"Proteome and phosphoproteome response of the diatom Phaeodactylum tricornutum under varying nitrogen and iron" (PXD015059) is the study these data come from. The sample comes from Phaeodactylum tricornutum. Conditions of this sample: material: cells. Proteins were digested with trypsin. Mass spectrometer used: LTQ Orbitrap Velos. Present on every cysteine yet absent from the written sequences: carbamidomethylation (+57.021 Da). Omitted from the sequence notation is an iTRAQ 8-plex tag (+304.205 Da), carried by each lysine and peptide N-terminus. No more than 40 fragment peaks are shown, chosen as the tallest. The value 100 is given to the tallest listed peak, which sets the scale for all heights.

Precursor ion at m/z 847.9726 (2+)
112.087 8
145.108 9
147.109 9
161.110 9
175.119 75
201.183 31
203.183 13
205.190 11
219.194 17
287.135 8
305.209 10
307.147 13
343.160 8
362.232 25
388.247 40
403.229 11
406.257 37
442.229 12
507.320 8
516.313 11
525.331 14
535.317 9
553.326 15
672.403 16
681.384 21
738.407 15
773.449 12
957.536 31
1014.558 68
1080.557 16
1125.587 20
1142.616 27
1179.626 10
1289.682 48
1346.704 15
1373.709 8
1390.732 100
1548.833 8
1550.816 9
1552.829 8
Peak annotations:
175.119,y1 +R
403.229,y3 +VE
516.313,y4 +I
672.403,y6 +GV
773.449,y7 +T
957.536,y9 +P[+15.9949]A
1014.558,y10 +G
1142.616,y11 +Q
1289.682,y12 +F
406.257,b1 +T
553.326,b2 +F
681.384,b3 +Q
738.407,b4 +G
1080.557,b8
1179.626,b9 +V
287.135,y2-NH3
1125.587,y11-NH3
535.317,b2-H2O
525.331,a2
343.160,internal GP[+15.9949]AT
442.229,internal P[+15.9949]ATGV
112.087,immonium R-NH3
Likeliest peptide: TFQGP[+15.9949]ATGVIVER - likely
Neutral mass: 1693.931 Da